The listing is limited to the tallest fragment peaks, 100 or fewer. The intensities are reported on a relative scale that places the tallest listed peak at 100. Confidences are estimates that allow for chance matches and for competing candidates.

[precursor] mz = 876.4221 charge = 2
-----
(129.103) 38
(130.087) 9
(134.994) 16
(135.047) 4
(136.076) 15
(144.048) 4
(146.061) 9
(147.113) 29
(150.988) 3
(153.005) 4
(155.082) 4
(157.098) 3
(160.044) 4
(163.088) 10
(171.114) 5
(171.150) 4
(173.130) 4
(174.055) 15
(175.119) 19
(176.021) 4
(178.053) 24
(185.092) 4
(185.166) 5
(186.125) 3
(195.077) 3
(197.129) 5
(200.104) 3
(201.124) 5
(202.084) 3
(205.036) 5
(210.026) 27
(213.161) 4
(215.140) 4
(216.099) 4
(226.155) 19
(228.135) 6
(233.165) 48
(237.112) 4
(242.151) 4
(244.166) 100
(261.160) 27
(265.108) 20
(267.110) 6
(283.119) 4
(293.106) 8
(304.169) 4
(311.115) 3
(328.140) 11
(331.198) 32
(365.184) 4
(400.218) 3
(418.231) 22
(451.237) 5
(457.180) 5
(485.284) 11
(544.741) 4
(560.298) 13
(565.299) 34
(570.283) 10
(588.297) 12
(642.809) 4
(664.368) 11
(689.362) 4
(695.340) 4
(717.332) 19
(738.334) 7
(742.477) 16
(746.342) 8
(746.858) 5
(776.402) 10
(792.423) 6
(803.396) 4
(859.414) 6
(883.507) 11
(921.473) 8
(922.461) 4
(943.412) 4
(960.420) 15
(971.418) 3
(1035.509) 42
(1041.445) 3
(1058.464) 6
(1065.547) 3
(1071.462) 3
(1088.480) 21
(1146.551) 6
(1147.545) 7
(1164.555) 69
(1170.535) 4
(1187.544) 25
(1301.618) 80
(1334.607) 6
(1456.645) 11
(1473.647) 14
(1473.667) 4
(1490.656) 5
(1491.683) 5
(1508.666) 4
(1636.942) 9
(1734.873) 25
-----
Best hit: FLW(kyn)HENEQVFSSPK, strong, 90%
Modified residues: oxidation to kynurenine on W3
Chemical formula: C81H114N20O24
Calculated mass: 1750.8315 Da
Mass error: -1.0 ppm
Share of listed intensity explained: 65%
Backbone bonds with an ion: 12 of 13
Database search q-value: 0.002
Source protein: Endoplasmic reticulum transmembrane helix translocase (SPF1, P39986)
Position in protein: 135-148
Protein's organism: Saccharomyces cerevisiae
Measured neutral mass: 1750.830 Da
Order not shown by the fragments: F1-L2
Fragment annotation: y(2) 244.166; y(11) 1301.618; y(10) 1164.555; a(2) 233.165; y(9) 1035.509; y(1)-H2O 129.103; y(5) 565.299; y(3) 331.198; y(1) 147.113; b(2) 261.160; b(9) 1187.544; y(4) 418.231; b(8) 1088.480; y(2)-H2O 226.155; b(5) 717.332; b(7) 960.420; a(4) 560.298; b(4) 588.297; int. W(kyn)H 328.140; y(6) 664.368; b(4)-H2O 570.283; y(1)-NH3 130.087; y(8) 921.473; y(12)++ 746.342; y(10)-NH3 1147.545; y(7) 792.423; b(10) 1334.607; y(10)-H2O 1146.551; int. QV 228.135; int. HE 267.110; y(12) 1491.683; b(12)-H2O 1490.656; b(3) 451.237; int. W(kyn)HE 457.180; b(9)-NH3 1170.535; y(12)-H2O 1473.667; int. SP 185.092; b(12) 1508.666; b(8)++ 544.741; int. SP-CO 157.098; b(8)-NH3 1071.462; y(4)-H2O 400.218

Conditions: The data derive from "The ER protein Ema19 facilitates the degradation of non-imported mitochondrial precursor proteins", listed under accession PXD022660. The study covers Chlamydomonas reinhardtii and Saccharomyces cerevisiae. The sample: material: cell lysate; medium: full medium with 2% glucose; extract: GFP-Trap co-immunoprecipitation, on-bead tryptic digest. The protein sample was treated with trypsin for digestion. Instrument: Q Exactive HF. Processing: isotope clusters collapsed and converted to charge 1; other peaks left as measured.